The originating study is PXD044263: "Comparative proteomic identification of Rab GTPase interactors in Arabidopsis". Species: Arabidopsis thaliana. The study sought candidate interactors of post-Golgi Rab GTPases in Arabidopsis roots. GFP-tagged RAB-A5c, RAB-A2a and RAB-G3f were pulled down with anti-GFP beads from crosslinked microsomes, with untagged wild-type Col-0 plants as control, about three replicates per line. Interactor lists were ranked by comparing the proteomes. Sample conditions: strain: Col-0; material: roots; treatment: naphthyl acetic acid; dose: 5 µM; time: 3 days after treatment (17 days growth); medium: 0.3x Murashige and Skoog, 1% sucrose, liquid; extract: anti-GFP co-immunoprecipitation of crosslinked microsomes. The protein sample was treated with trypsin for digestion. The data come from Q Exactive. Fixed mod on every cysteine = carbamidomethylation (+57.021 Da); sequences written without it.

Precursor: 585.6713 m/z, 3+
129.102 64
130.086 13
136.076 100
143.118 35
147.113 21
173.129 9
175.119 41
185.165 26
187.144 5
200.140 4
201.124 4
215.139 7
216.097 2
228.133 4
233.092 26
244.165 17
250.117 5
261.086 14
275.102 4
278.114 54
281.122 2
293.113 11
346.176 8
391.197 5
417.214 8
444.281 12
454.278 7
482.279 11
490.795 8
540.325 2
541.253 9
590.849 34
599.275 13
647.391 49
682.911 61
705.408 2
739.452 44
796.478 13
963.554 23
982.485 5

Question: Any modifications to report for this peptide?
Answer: None to report.

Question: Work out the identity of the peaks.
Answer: 175.12 -> y1 +R | 490.80 -> y8^2 | 540.33 -> y9^2 +V | 590.85 -> y10^2 +T | 647.39 -> y11^2 +L | 682.91 -> y12^2 +A | 739.45 -> y13^2 +L | 796.48 -> y14^2 +N | 278.11 -> b2 +YN | 391.20 -> b3 +L | 963.55 -> y8-NH3 | 482.28 -> y8-NH3^2 | 261.09 -> b2-NH3 | 250.12 -> a2 | 173.13 -> TV-CO internal | 187.14 -> LT-CO internal | 200.14 -> NL-CO internal | 201.12 -> TV internal | 215.14 -> LT internal | 228.13 -> NL internal | 136.08 -> imm Y

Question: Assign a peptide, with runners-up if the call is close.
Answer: YNLALTVPVRNPNKR
Certainty: 99%

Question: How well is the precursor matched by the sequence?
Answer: Theory gives m/z 585.6723; the error is then -1.7 ppm.

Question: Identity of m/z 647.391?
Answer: At m/z 647.391: y11^2, corresponding to the last 11 residues (LTVPVRNPNKR), charge 2+.